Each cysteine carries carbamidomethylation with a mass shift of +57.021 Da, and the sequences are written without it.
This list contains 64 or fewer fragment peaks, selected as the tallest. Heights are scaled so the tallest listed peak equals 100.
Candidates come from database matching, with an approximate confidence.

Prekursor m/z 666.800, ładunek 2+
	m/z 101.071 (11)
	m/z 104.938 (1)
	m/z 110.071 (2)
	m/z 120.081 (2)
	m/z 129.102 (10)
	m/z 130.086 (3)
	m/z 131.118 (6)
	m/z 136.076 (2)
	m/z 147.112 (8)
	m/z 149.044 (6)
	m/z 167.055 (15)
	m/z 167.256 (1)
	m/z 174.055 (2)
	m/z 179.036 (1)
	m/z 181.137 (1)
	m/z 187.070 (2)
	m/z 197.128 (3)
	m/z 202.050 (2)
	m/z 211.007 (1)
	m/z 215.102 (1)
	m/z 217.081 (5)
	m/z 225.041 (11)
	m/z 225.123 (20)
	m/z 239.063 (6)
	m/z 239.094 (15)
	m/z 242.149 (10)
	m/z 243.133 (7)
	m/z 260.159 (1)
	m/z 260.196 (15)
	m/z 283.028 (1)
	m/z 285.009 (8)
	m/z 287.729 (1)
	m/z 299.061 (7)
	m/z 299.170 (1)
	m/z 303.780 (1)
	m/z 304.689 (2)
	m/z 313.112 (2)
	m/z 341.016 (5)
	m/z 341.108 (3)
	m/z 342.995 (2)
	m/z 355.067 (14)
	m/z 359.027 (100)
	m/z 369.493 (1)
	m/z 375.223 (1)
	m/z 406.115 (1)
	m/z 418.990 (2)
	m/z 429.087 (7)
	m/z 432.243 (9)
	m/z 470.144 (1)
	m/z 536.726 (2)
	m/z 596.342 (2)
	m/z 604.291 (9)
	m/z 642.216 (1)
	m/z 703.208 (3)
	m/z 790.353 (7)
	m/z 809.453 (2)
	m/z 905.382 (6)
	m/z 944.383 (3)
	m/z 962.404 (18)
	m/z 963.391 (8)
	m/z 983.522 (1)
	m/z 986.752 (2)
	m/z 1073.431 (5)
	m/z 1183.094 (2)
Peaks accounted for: 147.112 y1; 260.196 y2; 375.223 y3; 432.243 y4; 604.291 y6; 790.353 y8; 905.382 y9; 962.404 y10; 243.133 b2; 129.102 y1-H2O; 130.086 y1-NH3; 944.383 y10-H2O; 1073.431 y11-NH3; 536.726 y11-H2O 2+; 225.123 b2-H2O; 299.170 int(IQG); 101.071 imm(Q)
Potential peptides: {"[Acetyl]-SIQGDGEGDGDLK": "99%"}
Mods: acetylation on the N-terminus
Intensity explained: 33%
Cleavages seen: 9 of 12
Protein match: Beta-soluble NSF attachment protein (NAPB, Q9H115)
Organism: Homo sapiens

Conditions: Organism of origin: Homo sapiens. Sample conditions: run type: fraction series; material: post-mortem brain tissue; clinical group: dementia; fraction: ERLIC fraction 26. Digestion protease: trypsin. Fragmentation by HCD.